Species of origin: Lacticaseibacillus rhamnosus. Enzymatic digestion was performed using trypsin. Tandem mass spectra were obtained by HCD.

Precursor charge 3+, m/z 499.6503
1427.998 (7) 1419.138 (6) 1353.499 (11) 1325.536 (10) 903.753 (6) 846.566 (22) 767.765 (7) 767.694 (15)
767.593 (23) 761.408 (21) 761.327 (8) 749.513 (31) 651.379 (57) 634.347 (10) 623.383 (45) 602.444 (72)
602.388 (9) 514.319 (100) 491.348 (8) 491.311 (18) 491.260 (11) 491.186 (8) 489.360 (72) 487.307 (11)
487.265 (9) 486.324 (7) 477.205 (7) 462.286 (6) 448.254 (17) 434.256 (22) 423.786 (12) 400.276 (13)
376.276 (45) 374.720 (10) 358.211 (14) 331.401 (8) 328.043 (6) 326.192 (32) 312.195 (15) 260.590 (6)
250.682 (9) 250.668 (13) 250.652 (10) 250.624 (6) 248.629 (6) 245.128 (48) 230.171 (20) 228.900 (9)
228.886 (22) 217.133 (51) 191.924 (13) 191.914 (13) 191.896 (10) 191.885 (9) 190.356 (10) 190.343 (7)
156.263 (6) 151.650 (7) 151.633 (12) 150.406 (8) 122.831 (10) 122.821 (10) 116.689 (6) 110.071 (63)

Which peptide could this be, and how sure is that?
(tmt)-GINHPFLLK(tmt)
ID confidence: firm

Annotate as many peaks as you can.
b3+ = 514.319; y3+ = 602.444; y2+ = 489.360; Imm-H = 110.071; b4+ = 651.379; int PF-CO = 217.133; int PF = 245.128; a4+ = 623.383; y1+ = 376.276; b4++ = 326.192; y4+ = 749.513; y5+ = 846.566; cleaved tag = 230.171; b6++ = 448.254; int PFL = 358.211; b2+ = 400.276; y5++ = 423.786; b5++ = 374.720; b4-NH3+ = 634.347; a3+ = 486.324

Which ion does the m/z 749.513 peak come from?
m/z 749.513 corresponds to y4+, i.e. the last 4 residues (FLLK), charge 1+.

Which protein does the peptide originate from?
GalM (galM, Q29ZI5), residues 247 to 255; number of other genes with the same peptide: 3.

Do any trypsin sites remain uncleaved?
No site was missed.